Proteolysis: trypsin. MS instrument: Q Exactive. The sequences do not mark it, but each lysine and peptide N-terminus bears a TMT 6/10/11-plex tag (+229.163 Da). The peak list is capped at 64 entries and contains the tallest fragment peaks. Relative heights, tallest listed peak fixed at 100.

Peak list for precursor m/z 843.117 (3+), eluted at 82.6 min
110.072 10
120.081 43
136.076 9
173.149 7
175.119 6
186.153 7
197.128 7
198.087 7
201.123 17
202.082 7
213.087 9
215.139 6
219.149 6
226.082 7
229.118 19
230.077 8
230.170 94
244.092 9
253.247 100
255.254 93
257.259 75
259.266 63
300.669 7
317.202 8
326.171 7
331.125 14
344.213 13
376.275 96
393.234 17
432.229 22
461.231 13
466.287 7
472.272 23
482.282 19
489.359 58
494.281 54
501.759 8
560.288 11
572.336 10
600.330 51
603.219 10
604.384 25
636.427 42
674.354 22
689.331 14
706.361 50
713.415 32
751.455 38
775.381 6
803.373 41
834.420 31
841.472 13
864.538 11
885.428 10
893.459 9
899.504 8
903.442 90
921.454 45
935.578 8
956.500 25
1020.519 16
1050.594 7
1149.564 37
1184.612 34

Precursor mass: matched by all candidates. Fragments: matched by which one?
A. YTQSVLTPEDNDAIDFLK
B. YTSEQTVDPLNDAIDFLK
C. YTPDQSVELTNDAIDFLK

YTPDQSVELTNDAIDFLK (C). Per candidate, the matched b and y ions number 9 for A, 9 for B and 14 for C.

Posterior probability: 99%
Fragment matches: [(120.08, "immonium F"), (136.08, "immonium Y"), (230.17, "intact tag"), (331.13, "DQS internal"), (376.28, "y1"), (393.23, "b1"), (466.29, "a2"), (489.36, "y2"), (494.28, "b2"), (636.43, "y3"), (706.36, "b4"), (751.46, "y4"), (834.42, "b5"), (864.54, "y5"), (893.46, "a6"), (903.44, "b6-H2O"), (921.45, "b6"), (935.58, "y6"), (1020.52, "b7"), (1050.59, "y7"), (1149.56, "b8")]